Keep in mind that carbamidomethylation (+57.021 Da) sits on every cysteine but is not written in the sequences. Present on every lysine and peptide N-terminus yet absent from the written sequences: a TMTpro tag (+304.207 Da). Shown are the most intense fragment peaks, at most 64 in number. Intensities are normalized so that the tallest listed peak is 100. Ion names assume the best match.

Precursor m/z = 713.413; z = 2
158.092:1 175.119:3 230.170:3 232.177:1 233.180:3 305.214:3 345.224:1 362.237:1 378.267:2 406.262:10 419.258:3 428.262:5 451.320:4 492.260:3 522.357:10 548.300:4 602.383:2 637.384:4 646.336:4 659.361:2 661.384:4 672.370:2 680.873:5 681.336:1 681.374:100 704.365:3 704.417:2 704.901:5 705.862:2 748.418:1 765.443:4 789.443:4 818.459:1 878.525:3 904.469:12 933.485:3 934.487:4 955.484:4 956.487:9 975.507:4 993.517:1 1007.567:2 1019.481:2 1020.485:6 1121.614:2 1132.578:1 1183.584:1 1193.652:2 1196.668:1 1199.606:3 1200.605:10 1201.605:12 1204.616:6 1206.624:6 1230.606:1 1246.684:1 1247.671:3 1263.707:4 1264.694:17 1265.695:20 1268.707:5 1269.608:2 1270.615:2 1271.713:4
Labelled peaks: 451.320 [y1]; 522.357 [y2]; 637.384 [y3]; 765.443 [y4]; 878.525 [y5]; 1007.567 [y6]; 419.258 [b1]; 548.300 [b2]; 661.384 [b3]; 789.443 [b4]; 904.469 [b5]; 975.507 [b6]; 748.418 [y4-NH3]; 704.901 [prec-NH3²⁺]; 305.214 [cleaved tag]
Proposed peptide: NELQDAK
Match confidence: 0.99
Mods: only the fixed ones
Molecular formula: C49[13C]14H106N12[15N]4O20
Bond coverage: 6 of 6
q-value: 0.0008
Another precursor seems to contribute: TPVSEDM(ox)LGR (2+, m/z 712.87): 175.119 [y1]; 345.224 [y3]; 492.260 [y4]; 602.383 [b3]; 818.459 [b5]; 933.485 [b6]; 1019.481 [y9]

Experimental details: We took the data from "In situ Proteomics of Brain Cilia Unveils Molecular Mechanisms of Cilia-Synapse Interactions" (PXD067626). Derived from Mus musculus. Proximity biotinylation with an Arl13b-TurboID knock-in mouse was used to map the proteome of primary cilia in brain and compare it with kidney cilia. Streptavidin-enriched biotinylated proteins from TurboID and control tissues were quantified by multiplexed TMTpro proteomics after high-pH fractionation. Sample details: extract: streptavidin-enriched biotinylated proteins; fraction: fraction 3. The protease here was trypsin. The fragmentation method was HCD.